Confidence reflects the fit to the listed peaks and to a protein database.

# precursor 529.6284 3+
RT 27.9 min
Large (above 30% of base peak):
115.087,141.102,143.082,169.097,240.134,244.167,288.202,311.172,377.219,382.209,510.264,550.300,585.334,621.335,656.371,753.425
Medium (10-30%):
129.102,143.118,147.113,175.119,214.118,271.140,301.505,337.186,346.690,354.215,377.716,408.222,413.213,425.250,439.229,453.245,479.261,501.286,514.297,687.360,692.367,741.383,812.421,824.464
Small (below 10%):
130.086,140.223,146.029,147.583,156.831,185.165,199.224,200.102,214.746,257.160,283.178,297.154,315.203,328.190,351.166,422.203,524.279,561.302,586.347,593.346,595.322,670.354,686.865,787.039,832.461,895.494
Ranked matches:
* AAAPAPAAAAAPAAAQAPK 99%
Mods: none
Formula: C70H115N21O21
Calculated monoisotopic mass: 1585.8576 Da
Mass error: +3.6 ppm
Cleavages seen: 16 of 18
From protein: Dihydrolipoamide acetyltransferase component of pyruvate dehydrogenase complex (sucB, A0ABY6I6W8)
Position in protein: 344-362
Species: Streptomyces peucetius
Stretches of unproven order: A15-Q16
Fragment annotation:
a2 115.087
y1-18 129.102
y1-17 130.086
int AP-28 141.102
b2 143.082
y1 147.113
int AP 169.097
int AQ 200.102
b3 214.118
int AAP 240.134
y2 244.167
int AAQ 271.140
a4 283.178
int QAP 297.154
b4 311.172
y3 315.203
int APAP 337.186
a5 354.215
y8^2 377.219
b5 382.209
int PAPAA 408.222
y4-18 425.250
int PAAAQ 439.229
int PAAAAA 453.245
b6 479.261
int PAAAQA 510.264
y5 514.297
b7 550.300
y6 585.334
b8 621.335
y7 656.371
b9 692.367
y8 753.425
y9 824.464
y10 895.494

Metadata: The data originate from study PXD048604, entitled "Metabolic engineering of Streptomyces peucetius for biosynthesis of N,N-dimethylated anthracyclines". The sample comes from Streptomyces peucetius subsp. caesius. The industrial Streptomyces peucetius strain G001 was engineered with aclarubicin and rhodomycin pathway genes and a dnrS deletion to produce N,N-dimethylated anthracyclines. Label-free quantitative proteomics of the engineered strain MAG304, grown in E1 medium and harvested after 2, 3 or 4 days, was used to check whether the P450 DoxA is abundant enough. enzyme=trypsin. Measured on Q Exactive HF (HCD).